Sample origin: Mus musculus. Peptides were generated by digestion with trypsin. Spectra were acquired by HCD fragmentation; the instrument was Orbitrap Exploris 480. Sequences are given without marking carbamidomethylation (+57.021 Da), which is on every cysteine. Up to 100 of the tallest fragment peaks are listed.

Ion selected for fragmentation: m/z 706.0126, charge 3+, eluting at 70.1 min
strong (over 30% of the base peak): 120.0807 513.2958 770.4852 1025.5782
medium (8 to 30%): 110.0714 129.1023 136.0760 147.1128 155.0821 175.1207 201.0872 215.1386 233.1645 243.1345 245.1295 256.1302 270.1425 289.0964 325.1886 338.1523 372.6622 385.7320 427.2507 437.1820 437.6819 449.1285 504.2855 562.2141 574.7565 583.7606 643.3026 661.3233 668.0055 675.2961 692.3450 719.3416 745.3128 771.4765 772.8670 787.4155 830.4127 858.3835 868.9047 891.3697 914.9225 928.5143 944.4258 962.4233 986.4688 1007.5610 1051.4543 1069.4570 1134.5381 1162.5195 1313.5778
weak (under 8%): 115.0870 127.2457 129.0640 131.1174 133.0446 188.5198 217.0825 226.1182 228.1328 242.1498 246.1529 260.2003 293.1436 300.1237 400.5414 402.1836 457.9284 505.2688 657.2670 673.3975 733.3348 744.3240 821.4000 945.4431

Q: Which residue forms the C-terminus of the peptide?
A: Lysine, symbol K.

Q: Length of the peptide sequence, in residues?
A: 18 residues.

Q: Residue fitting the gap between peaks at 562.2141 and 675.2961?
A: It works out to 113.0820, which fits leucine or isoleucine (L/I) (residue mass 113.0841).

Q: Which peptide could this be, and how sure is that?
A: LCCQLSEAEPGTPVQWLK
Conf.: high, 99%

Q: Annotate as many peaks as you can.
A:
129.1023	y1-H2O
133.0446	C(cam) immonium
147.1128	y1
256.1302	internal PGT
260.2003	y2
325.1886	internal PVQ
385.7320	y6²⁺
402.1836	internal CQL
427.2507	y7-H2O²⁺
449.1285	internal CCQ
504.2855	y9-H2O²⁺
513.2958	y9²⁺
562.2141	b4
673.3975	y5
675.2961	b5
744.3240	b6-H2O
745.3128	b6-NH3
891.3697	b7
928.5143	y8
962.4233	b8
1007.5610	y9-H2O
1025.5782	y9

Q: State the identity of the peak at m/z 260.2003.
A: m/z 260.2003 is assigned as y2, that is, the last 2 residues (LK), charge 1+.